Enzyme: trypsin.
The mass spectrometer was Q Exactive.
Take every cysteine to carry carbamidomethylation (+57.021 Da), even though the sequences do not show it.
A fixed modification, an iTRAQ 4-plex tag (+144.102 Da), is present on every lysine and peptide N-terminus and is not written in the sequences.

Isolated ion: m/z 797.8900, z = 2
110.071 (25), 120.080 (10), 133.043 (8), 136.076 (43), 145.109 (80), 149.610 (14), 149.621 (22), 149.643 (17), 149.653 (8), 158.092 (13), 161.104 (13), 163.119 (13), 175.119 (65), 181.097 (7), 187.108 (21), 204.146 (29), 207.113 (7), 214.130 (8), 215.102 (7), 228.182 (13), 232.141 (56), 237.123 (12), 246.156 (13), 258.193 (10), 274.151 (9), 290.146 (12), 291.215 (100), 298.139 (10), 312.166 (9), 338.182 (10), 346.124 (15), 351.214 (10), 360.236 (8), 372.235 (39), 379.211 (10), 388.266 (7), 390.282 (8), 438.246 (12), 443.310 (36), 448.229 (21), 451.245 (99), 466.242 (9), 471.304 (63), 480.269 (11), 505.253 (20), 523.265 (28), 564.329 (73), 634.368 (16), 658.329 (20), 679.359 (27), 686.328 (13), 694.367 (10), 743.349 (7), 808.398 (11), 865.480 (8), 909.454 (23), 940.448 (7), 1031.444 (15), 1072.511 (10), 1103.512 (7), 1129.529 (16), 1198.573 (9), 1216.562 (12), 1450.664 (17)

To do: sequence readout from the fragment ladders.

The precursor at m/z 797.8900, charge 2+, has a neutral mass of 1593.765 Da.

Series: y; read from: C-terminus; start: water plus a proton (19.018):
y1 291.215: +272.197 = K(+144.10)
y2 451.245: +160.030 = C(+57.02)
y3 564.329: +113.084 = L/I
y4 679.359: +115.030 = D
y5 808.398: +129.039 = E
y6 909.454: +101.056 = T
y7 1072.511: +163.057 = Y
y8 1129.529: +57.018 = G
y9 1216.562: +87.033 = S
Subtract the last y ion from the whole peptide (MH+): 378.21 = a mass that would fit A + Y, or F + S, or H + P, after taking off the terminal +144.10

b series read N-terminus first; origin at a proton (1.007):
b1 232.141: +231.134 = S with the terminal +144.10
b2 379.211: +147.070 = F
b3 466.242: +87.031 = S
b4 523.265: +57.023 = G
b5 686.328: +163.063 = Y
b(n) 1031.444: +345.116 = an open gap
Whole peptide (MH+, less water) minus the last b ion: 545.32 = an open gap

Match = SFSGYTEDLCK, mass (calc.) = 1593.759 Da. Caveat: nothing in these steps tells L from I.

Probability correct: 0.99
What each peak is: 291.215 is y1, 451.245 is y2, 564.329 is y3, 679.359 is y4, 808.398 is y5, 909.454 is y6, 1072.511 is y7, 1129.529 is y8, 1216.562 is y9, 232.141 is b1, 379.211 is b2, 466.242 is b3, 523.265 is b4, 686.328 is b5, 1031.444 is b8, 448.229 is b3-H2O, 505.253 is b4-H2O, 204.146 is a1, 351.214 is a2, 438.246 is a3, 658.329 is a5, 346.124 is internal-TED, 120.080 is F immonium, 133.043 is C(cam) immonium, 136.076 is Y immonium, 145.109 is intact tag